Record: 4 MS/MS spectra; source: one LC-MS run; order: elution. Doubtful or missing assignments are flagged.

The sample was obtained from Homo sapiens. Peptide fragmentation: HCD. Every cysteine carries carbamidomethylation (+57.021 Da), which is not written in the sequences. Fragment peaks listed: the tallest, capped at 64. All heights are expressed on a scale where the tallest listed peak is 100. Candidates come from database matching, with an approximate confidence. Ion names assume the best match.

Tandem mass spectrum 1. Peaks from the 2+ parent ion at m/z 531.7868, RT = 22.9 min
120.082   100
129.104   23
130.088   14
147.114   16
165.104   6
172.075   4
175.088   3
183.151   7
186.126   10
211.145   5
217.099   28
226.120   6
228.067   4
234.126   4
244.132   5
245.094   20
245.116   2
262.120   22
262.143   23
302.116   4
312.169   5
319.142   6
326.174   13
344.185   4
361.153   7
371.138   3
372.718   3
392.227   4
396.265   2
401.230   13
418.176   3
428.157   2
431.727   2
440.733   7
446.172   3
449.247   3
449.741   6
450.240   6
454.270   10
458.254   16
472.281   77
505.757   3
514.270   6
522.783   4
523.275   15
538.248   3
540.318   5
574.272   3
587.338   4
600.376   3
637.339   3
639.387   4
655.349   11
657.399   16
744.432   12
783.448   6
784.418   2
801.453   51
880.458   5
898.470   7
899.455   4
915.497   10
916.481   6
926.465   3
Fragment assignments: 120.082 = Imm-F, 129.104 = y(1)-H2O, 130.088 = y(1)-NH3, 147.114 = y(1), 172.075 = int(NG), 183.151 = int(PI-CO), 186.126 = int(GK), 211.145 = int(PI), 234.126 = a(2), 244.132 = y(2)-H2O, 245.094 = b(2)-NH3, 245.116 = y(2)-NH3, 262.120 = b(2), 262.143 = y(2), 302.116 = b(3)-NH3, 319.142 = b(3), 326.174 = int(PID), 372.718 = y(7)^2, 392.227 = y(8)-H2O^2, 396.265 = int(GKPI), 401.230 = y(8)^2, 446.172 = b(5)-NH3, 449.247 = y(9)-H2O^2, 449.741 = y(9)-NH3^2, 450.240 = y(9)-NH3^2 13C, 454.270 = y(4)-H2O, 458.254 = y(9)^2, 472.281 = y(4), 522.783 = p-H2O^2, 523.275 = p-NH3^2, 574.272 = b(6)-NH3, 600.376 = y(5), 639.387 = y(6)-H2O, 657.399 = y(6), 744.432 = y(7), 783.448 = y(8)-H2O, 801.453 = y(8), 898.470 = y(9)-NH3, 915.497 = y(9)
Potential peptides:
1. FNGSGKPIDK (near certain, 99%)
Mods: none
Precursor error: +8.0 ppm
Backbone bonds with an ion: 8 of 9
Protein match: V-type proton ATPase subunit B, kidney isoform (ATP6V1B1, P15313)
Organism: Homo sapiens

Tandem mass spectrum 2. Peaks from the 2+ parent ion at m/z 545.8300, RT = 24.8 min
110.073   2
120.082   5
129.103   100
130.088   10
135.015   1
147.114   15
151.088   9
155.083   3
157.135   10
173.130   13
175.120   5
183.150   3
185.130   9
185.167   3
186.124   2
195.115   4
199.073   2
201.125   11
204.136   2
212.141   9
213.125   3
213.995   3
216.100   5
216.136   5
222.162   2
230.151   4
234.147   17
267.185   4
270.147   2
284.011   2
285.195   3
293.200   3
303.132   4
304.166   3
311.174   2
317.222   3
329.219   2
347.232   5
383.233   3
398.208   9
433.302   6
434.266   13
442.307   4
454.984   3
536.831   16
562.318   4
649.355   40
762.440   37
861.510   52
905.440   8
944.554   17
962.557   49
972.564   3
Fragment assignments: 129.103 = y(1)-H2O, 130.088 = y(1)-NH3, 147.114 = y(1), 173.130 = int(TV-CO), 201.125 = int(TV), 212.141 = b(2)-H2O, 213.125 = b(2)-NH3, 216.100 = int(SQ), 216.136 = y(2)-H2O, 230.151 = b(2), 234.147 = y(2), 303.132 = int(SQS), 329.219 = b(3), 347.232 = y(3), 434.266 = y(4), 442.307 = b(4), 536.831 = p-H2O^2, 562.318 = y(5), 649.355 = y(6), 762.440 = y(7), 861.510 = y(8), 944.554 = b(9), 962.557 = y(9)
Potential peptides:
1. KTVISQSLSK (near certain, 99%)
Mods: none
Precursor error: +5.6 ppm
Backbone bonds with an ion: 9 of 9
Protein match: V-type proton ATPase catalytic subunit A (ATP6V1A, P38606)
Organism: Homo sapiens

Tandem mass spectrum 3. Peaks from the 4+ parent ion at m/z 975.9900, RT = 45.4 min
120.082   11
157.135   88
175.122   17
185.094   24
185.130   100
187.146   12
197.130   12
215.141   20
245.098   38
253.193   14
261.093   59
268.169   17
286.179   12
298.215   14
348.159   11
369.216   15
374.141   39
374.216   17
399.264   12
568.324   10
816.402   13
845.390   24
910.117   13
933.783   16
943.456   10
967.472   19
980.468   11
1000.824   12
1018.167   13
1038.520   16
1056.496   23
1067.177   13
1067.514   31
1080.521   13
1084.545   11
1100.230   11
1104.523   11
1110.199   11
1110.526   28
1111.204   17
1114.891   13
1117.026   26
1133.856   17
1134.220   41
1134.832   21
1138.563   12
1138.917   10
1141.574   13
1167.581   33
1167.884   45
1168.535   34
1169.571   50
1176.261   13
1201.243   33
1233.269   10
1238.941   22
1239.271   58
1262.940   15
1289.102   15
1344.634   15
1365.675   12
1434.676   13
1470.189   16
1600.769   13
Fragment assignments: 120.082 = Imm-F, 157.135 = a(2), 185.130 = b(2), 298.215 = b(3), 399.264 = b(4), 1600.769 = y(14)
Potential peptides:
1. LALTTAEFLAYQCEKHVLVILTDM[Oxidation]SSYAEALREV (toss-up, 50%)
2. anything else (toss-up, 50%)

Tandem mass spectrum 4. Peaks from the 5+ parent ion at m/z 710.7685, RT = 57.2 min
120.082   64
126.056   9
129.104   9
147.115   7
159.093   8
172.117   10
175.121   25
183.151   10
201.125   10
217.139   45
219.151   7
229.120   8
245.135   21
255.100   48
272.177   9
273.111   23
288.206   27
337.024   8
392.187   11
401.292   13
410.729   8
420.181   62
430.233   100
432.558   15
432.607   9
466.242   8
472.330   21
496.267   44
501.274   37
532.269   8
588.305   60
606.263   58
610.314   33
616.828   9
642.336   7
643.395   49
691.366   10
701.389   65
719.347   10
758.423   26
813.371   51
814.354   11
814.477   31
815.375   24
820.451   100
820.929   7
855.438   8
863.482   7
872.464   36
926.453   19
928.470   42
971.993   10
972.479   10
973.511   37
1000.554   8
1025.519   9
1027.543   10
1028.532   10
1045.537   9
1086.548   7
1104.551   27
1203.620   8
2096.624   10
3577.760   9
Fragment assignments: 175.121 = y(1), 288.206 = y(2), 401.292 = y(3), 472.330 = y(4), 643.395 = y(6), 701.389 = b(6), 758.423 = y(7), 820.929 = y(16)-H2O^2, 855.438 = y(8)-NH3, 872.464 = y(8), 973.511 = y(9), 1086.548 = y(10)-H2O, 1104.551 = y(10), 1203.620 = y(11)
Potential peptides:
1. IRTCLGPKSMM[Oxidation]KMLLDPMGGIVMTNDGNAILR (long shot, 25%)
2. IRTCLGPKSMMKM[Oxidation]LLDPMGGIVMTNDGNAILR (long shot, 25%)
3. IRTCLGPKSM[Oxidation]MKMLLDPMGGIVMTNDGNAILR (long shot, 20%)
4. IRTCLGPKSMMKMLLDPM[Oxidation]GGIVMTNDGNAILR (long shot, 15%)
The site of the modification is ambiguous.
Protein match: T-complex protein 1 subunit gamma (CCT3, P49368)
Organism: Homo sapiens